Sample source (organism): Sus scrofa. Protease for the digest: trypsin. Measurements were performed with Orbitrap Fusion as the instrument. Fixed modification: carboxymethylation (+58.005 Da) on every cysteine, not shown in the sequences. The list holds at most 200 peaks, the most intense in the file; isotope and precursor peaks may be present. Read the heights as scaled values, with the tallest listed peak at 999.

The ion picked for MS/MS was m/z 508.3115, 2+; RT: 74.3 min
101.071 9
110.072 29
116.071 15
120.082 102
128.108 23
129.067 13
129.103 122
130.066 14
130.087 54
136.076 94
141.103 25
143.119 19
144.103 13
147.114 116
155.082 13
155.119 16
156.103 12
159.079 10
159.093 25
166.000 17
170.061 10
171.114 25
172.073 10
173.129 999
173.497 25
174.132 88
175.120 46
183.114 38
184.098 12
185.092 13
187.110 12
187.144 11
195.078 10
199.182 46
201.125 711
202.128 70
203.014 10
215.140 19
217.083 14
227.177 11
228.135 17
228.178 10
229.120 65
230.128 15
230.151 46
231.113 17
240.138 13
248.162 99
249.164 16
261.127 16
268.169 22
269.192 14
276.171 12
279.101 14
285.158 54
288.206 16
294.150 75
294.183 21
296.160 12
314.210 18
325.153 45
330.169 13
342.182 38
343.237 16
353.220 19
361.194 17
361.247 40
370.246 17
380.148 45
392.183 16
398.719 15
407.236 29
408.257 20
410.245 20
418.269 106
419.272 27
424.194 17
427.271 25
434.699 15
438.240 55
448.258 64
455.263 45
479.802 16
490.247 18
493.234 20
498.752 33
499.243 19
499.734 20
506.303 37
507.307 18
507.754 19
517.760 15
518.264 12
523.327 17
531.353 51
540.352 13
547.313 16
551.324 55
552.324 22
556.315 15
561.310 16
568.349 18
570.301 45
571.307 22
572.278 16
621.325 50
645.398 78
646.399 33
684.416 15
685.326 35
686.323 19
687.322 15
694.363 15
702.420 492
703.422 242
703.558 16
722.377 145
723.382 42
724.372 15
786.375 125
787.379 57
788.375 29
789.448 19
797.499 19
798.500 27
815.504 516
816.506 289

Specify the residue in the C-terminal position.
That is lysine (K).

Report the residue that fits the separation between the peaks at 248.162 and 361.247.
Difference 113.085, in line with leucine or isoleucine (L/I) (residue mass 113.084).

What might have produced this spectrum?
SLLGNLGITK
Est. probability: 0.99

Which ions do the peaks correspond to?
147.11,y1
248.16,y2
361.25,y3
418.27,y4
531.35,y5
645.40,y6
702.42,y7
815.50,y8
408.26,y8^2
201.13,b2
314.21,b3
129.10,y1-18
130.09,y1-17
230.15,y2-18
343.24,y3-18
797.50,y8-18
183.11,b2-18
353.22,b4-18
173.13,a2
143.12,internal-LG-28
171.11,internal-LG
172.07,internal-GN
187.14,internal-IT-28
199.18,internal-LL-28
215.14,internal-IT
227.18,internal-LL
228.14,internal-NL
285.16,internal-LGN
342.18,internal-GNLG
174.13,a2+i
202.13,b2+i
249.16,y2+i
419.27,y4+i
646.40,y6+i
703.42,y7+i
816.51,y8+i

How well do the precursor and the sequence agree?
The m/z calculates to 508.3109, so the error is +1.1 ppm.

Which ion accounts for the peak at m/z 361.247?
At m/z 361.247 the ion is y3, which denotes the last 3 residues (ITK), charge 1+.

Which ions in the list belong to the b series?
b2 and b3.